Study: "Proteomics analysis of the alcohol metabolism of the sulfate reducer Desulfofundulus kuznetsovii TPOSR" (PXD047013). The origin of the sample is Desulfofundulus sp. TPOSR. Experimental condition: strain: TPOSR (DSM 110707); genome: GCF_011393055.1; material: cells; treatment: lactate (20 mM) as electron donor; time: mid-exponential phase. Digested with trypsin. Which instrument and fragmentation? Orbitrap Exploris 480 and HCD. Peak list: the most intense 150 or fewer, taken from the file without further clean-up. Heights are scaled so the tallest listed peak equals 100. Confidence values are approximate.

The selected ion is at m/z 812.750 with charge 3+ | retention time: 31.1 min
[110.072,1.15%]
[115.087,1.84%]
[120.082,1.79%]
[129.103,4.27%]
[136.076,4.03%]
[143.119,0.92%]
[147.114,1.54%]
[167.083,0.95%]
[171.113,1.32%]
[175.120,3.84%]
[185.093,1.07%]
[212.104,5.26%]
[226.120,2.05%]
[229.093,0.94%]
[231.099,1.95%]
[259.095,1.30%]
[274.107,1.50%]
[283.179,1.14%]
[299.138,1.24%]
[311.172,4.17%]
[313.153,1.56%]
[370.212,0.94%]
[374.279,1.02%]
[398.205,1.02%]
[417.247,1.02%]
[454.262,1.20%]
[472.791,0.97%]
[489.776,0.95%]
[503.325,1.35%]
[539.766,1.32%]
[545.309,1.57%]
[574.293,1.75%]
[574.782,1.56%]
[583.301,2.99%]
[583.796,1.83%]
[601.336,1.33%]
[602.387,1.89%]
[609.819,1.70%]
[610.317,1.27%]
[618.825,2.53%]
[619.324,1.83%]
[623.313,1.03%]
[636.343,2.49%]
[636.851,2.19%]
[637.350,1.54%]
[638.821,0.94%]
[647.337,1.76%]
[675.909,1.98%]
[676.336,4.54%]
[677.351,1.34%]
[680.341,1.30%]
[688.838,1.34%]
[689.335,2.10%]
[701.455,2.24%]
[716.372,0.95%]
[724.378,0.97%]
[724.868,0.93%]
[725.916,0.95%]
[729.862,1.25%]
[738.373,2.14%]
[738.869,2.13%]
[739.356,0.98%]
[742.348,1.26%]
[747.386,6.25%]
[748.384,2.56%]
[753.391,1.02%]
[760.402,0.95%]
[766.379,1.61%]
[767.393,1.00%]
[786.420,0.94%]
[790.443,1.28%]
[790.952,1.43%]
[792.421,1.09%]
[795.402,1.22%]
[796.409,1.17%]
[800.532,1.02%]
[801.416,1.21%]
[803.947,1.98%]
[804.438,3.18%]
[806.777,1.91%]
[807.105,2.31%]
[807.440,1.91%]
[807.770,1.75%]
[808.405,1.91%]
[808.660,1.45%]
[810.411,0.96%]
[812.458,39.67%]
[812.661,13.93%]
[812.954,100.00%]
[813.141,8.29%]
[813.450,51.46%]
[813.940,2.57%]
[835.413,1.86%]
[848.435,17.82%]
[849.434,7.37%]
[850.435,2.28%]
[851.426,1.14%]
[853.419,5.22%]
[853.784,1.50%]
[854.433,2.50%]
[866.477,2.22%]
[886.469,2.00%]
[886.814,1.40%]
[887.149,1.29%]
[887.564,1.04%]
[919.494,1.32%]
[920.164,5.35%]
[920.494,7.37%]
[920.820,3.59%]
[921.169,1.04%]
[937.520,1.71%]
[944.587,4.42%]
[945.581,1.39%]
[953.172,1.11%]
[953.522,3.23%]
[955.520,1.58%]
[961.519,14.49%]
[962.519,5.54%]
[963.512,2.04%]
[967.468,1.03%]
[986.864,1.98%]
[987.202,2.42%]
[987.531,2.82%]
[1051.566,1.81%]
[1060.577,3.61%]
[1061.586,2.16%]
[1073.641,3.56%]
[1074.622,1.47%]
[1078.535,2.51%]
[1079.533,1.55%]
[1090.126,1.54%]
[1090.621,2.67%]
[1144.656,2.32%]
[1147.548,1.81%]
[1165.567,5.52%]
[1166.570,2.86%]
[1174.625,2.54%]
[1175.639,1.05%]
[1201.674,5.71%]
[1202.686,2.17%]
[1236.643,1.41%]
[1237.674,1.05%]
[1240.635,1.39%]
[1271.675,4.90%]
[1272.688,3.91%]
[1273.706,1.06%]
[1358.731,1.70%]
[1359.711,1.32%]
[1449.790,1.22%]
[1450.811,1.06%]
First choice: TPFKEYSPQSPNVITAMQLER
Confidence: 99%
Other possibilities: -
Modifications: none | From protein: Heterodisulfide reductase subunit A (SAMN02745219_03294, A0A1M6M178) | Protein positions: 358-378 | Stretches of unproven order: T1-Y6, P8-Q9, L19-E20
Annotated peaks:
175.120 y1
417.247 y3
545.309 y4
676.336 y5
747.386 y6
848.435 y7
961.519 y8
1060.577 y9
1174.625 y10
1271.675 y11
636.343 y11++
1358.731 y12
792.421 y14++
766.379 b6
853.419 b7
1078.535 b9
539.766 b9++
1165.567 b10
688.838 b12++
738.373 b13++
835.413 b7-H2O
1147.548 b10-H2O
729.862 b13-NH3++
171.113 a2
167.083 int SP-H2O
185.093 int SP
212.104 int PN
226.120 int PQ
299.138 int SPN
311.172 int PNV
313.153 int SPQ
398.205 int SPNV
120.082 imm F
136.076 imm Y
636.851 y11++ iso1
637.350 y11++ iso2
689.335 b12++ iso1
738.869 b13++ iso1
748.384 y6 iso1
849.434 y7 iso1
850.435 y7 iso2
962.519 y8 iso1
1061.586 y9 iso1
1079.533 b9 iso1
1166.570 b10 iso1
1175.639 y10 iso1
1272.688 y11 iso1